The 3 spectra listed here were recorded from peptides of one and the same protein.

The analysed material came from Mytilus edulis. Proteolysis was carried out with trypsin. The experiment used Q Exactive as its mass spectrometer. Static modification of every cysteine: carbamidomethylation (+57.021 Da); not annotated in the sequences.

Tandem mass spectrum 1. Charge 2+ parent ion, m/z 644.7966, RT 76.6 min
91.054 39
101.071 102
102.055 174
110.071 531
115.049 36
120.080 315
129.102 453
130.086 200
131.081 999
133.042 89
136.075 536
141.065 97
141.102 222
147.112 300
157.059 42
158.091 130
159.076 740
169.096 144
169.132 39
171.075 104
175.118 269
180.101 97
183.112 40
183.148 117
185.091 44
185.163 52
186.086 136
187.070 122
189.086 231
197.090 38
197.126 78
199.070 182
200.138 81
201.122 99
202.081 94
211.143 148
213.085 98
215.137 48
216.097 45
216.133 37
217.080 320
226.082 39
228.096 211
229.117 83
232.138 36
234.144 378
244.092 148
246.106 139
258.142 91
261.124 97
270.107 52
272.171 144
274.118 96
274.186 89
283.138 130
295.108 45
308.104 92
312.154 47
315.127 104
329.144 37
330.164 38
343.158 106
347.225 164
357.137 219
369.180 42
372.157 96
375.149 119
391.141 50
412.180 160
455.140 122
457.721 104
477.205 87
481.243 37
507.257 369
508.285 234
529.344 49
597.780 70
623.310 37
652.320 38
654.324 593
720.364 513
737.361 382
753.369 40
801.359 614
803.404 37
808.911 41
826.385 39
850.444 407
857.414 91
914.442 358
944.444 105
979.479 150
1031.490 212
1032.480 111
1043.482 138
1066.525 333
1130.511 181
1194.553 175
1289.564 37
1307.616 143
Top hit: SASEIM[Oxidation]FCLSK
Conf.: 99%
What each peak is: 131.081 [a2]; 159.076 [b2]; 801.359 [y6]; 654.324 [y5]; 129.102 [y1-H2O]; 850.444 [y7-CH4SO]; 737.361 [y6-CH4SO]; 234.144 [y2]; 507.257 [y4]; 914.442 [y7]; 1066.525 [y9-CH4SO]; 120.080 [Imm-F]; 147.112 [y1]; 357.137 [b4-H2O]; 228.096 [b3-H2O]; 130.086 [y1-NH3]; 1130.511 [y9]; 102.055 [Imm-E]; 347.225 [y3]; 979.479 [y8-CH4SO]; 246.106 [b3]; 1043.482 [y8]; 455.140 [int M[Oxidation]FC]; 375.149 [b4]; 457.721 [y7++]; 141.065 [b2-H2O]; 133.042 [Imm-C(cam)]; 312.154 [int SEI-H2O]; 330.164 [int SEI]; 216.133 [y2-H2O]
Another precursor seems to contribute: IPANEVLYSSHPDYIGR, 3+, precursor 644.33. Ions: 175.118 [y1]; 211.143 [b2]; 232.138 [y2]; 508.285 [y4]; 623.310 [y5]; 720.364 [y6]; 1031.490 [y9]; 1194.553 [y10]

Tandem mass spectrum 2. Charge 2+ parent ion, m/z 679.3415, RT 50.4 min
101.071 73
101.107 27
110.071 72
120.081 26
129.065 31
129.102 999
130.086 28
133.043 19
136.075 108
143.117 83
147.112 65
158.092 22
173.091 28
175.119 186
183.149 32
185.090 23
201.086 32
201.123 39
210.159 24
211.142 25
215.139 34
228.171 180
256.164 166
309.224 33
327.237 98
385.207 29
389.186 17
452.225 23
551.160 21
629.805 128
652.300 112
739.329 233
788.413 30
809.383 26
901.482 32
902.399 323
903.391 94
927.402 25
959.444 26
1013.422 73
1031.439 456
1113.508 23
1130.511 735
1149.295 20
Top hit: VKVEYSGFSGER
Conf.: 99%
What each peak is: 1130.511 [y10]; 1031.439 [y9]; 902.399 [y8]; 739.329 [y7]; 175.119 [y1]; 228.171 [b2]; 629.805 [y11++]; 652.300 [y6]; 136.075 [Imm-Y]; 327.237 [b3]; 1013.422 [y9-H2O]; 309.224 [b3-H2O]; 101.107 [Imm-K]; 120.081 [Imm-F]; 211.142 [b2-NH3]; 210.159 [b2-H2O]; 158.092 [y1-NH3]

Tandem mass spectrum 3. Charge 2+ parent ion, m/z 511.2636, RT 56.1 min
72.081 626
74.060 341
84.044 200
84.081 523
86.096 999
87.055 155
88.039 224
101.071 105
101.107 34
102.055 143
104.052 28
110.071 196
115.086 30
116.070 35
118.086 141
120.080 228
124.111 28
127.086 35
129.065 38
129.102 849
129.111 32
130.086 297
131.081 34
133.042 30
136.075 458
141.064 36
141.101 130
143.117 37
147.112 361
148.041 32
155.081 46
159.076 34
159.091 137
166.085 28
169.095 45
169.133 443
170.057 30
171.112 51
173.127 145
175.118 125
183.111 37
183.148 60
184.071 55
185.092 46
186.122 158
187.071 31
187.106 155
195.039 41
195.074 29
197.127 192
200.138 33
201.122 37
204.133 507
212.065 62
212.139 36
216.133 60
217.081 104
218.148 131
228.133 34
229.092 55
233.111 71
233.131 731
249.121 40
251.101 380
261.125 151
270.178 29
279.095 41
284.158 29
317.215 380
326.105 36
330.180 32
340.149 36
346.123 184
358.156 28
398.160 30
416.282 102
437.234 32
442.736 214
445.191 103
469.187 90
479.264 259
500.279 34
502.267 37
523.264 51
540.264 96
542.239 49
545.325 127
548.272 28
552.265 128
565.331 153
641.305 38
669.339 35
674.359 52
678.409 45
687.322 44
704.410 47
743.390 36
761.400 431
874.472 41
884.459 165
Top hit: M[Oxidation]LSEEVLGK
Conf.: 99%
What each peak is: 86.096 [Imm-L/I]; 129.102 [y1-H2O]; 233.131 [a2]; 72.081 [Imm-V]; 84.081 [Imm-K-NH3]; 204.133 [y2]; 761.400 [y7]; 317.215 [y3]; 147.112 [y1]; 130.086 [y1-NH3]; 479.264 [p-CH4SO++]; 84.044 [Imm-E-H2O]; 197.127 [b2-CH4SO]; 346.123 [int SEE]; 186.122 [y2-H2O]; 187.106 [y2-NH3]; 261.125 [b2]; 102.055 [Imm-E]; 545.325 [y5]; 445.191 [int SEEV]; 416.282 [y4]; 674.359 [y6]; 542.239 [b5-CH4SO]; 874.472 [y8]; 641.305 [b6-CH4SO]; 340.149 [int EEV-H2O]; 743.390 [y7-H2O]; 101.107 [Imm-K]; 270.178 [int VLG]; 284.158 [b3-CH4SO]; 104.052 [Imm-M]; 358.156 [int EEV]

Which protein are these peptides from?
VWFA domain-containing protein (MEDL_41568, A0A8S3T3Z8).

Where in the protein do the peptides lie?
SASEIMFCLSK (388-398), VKVEYSGFSGER (505-516), MLSEEVLGK (550-558).

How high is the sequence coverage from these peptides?
4%, that is 32 of 717 residues.